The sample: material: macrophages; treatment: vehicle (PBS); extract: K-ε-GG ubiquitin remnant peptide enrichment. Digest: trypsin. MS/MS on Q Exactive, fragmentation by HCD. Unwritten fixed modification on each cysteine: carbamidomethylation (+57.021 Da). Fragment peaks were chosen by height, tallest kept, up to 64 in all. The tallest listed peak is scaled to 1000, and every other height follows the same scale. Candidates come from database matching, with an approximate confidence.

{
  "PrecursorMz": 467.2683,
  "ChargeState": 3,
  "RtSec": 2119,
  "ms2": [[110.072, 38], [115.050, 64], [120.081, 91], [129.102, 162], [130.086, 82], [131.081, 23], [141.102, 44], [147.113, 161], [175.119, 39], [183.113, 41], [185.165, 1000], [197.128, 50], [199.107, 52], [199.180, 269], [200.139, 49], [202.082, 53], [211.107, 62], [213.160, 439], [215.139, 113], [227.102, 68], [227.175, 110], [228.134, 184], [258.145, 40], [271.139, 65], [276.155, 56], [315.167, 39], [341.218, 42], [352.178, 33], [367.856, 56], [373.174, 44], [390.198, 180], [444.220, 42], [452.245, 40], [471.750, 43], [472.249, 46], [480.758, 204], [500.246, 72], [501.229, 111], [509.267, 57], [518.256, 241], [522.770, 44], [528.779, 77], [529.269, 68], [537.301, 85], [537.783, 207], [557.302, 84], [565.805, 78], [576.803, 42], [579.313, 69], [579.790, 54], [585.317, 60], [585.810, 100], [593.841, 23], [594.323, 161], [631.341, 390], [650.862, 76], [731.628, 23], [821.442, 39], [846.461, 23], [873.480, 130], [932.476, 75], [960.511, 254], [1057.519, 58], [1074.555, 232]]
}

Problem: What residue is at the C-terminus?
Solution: K, lysine.

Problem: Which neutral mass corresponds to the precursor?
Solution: 1398.783 Da. Working: subtract the proton mass 1.00728 from the m/z, then multiply by 3.

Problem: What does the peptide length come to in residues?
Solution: 11 amino acid residues.

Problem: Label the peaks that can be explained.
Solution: y1+ +K 147.113, y2+ +E 276.155, y3+ +N 390.198, y4+ +Q 518.256, y5+ +L 631.341, y6+ +K[+114.0429] 873.480, y7+ +S 960.511, y7++ 480.758, y8+ +N 1074.555, y8++ 537.783, y9++ +I 594.323, y10++ +L 650.862, b2+ +VL 213.160, y1-H2O+ 129.102, y1-NH3+ 130.086, y2-H2O+ 258.145, y3-NH3+ 373.174, y4-H2O+ 500.246, y4-NH3+ 501.229, y7-H2O++ 471.750, y7-NH3++ 472.249, y8-NH3+ 1057.519, y8-H2O++ 528.779, y8-NH3++ 529.269, y9-H2O++ 585.317, y9-NH3++ 585.810, a2+ 185.165, internal-LI-CO 199.180, internal-IN-CO 200.139, internal-NS 202.082, internal-LI 227.175, internal-IN 228.134, internal-INS 315.167, internal-LIN 341.218, internal-NSK[+114.0429] 444.220, internal-INSK[+114.0429] 557.302

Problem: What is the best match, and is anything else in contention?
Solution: VLINSK[+114.0429]LQNEK (prob. 99%)

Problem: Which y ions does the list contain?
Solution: y1, y2, y3, y4, y5, y6, y7, y8, y9 and y10.

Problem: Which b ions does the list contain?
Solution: b2.

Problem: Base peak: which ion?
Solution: m/z 185.165 is due to a2+, that is, the first 2 residues (VL), charge 1+, minus CO.